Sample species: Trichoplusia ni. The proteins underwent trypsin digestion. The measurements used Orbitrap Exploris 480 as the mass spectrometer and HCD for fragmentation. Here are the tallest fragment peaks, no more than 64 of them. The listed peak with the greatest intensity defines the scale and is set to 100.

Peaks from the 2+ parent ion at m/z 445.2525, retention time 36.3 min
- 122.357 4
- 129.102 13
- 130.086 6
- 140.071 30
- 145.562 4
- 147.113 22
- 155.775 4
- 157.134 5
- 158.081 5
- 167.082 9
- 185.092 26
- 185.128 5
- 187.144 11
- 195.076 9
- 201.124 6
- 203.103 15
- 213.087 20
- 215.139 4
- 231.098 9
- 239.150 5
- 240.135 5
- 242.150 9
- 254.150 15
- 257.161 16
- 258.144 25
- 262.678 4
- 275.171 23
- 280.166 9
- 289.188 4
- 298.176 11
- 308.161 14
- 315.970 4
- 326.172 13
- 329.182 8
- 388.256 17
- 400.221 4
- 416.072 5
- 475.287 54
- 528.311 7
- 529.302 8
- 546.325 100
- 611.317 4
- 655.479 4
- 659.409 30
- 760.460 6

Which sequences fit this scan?
ETIASLQK (high, 99%)

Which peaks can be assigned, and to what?
147.11,y_1
275.17,y_2
388.26,y_3
475.29,y_4
546.33,y_5
659.41,y_6
760.46,y_7
231.10,b_2
129.10,y_1-H2O
130.09,y_1-NH3
257.16,y_2-H2O
258.14,y_2-NH3
528.31,y_5-H2O
529.30,y_5-NH3
213.09,b_2-H2O
326.17,b_3-H2O
203.10,a_2
157.13,int(IA-CO)
185.13,int(IA)
187.14,int(TI-CO)
201.12,int(SL)
215.14,int(TI)
242.15,int(LQ)
329.18,int(SLQ)
400.22,int(ASLQ)